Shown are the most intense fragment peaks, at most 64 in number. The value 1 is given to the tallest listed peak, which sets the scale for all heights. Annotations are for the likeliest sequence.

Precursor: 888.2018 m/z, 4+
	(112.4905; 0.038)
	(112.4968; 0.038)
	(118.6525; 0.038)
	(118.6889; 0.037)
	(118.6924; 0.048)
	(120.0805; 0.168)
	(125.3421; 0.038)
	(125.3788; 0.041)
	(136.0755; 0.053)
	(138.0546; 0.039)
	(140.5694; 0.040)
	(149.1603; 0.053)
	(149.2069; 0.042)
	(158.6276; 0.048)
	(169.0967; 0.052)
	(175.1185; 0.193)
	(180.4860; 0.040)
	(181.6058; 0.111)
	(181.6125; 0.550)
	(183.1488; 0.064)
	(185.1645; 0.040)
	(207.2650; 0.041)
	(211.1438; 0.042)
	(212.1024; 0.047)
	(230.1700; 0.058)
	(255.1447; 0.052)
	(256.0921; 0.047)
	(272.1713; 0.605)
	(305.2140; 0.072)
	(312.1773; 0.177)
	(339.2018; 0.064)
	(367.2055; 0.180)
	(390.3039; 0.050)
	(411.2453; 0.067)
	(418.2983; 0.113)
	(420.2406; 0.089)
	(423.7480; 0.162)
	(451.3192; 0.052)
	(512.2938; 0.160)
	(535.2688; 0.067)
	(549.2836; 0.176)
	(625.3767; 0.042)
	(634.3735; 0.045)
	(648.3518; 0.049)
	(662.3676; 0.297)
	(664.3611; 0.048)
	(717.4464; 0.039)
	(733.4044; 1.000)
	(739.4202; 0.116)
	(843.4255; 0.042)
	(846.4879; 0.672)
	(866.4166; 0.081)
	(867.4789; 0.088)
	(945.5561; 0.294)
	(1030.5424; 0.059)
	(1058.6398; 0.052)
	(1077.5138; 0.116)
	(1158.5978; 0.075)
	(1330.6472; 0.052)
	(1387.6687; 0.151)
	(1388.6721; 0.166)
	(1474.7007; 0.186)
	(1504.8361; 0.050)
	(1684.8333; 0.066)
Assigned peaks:
* 175.12 = y1
* 312.18 = y2
* 411.25 = y3
* 512.29 = y4
* 625.38 = y5
* 739.42 = y6
* 867.48 = y7
* 1030.54 = y8
* 1158.60 = y9
* 1330.65 = y11
* 1387.67 = y12
* 1474.70 = y13
* 1684.83 = y15
* 420.24 = b1
* 549.28 = b2
* 662.37 = b3
* 733.40 = b4
* 846.49 = b5
* 945.56 = b6
* 1058.64 = b7
* 634.37 = a3
* 183.15 = internal-PL-28
* 211.14 = internal-PL
* 212.10 = internal-NP
* 120.08 = Imm-F
* 136.08 = Imm-Y
* 305.21 = cleaved tag
* 1388.67 = y12 13C
Assignment: [TMTpro]-DEIALVLFGTDGTDNPLSGGDQYQNITVHR 99%
Modified residues: a TMTpro tag on the N-terminus
Chemical formula: C148[13C]7H242N40[15N]2O53
Calculated monoisotopic mass: 3548.7708 Da
Matched intensity: 59%
Backbone bonds with an ion: 20 of 29
Protein match: X-ray repair cross-complementing protein 5 (XRCC5, P13010)
Position in protein: 52-81
Species: Homo sapiens
Measured neutral mass: 3548.778 Da

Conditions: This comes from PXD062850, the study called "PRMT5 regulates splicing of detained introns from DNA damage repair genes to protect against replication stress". Material from Homo sapiens was analysed. Enzymatic digestion was performed using trypsin. Run on Orbitrap Eclipse, fragmented with HCD.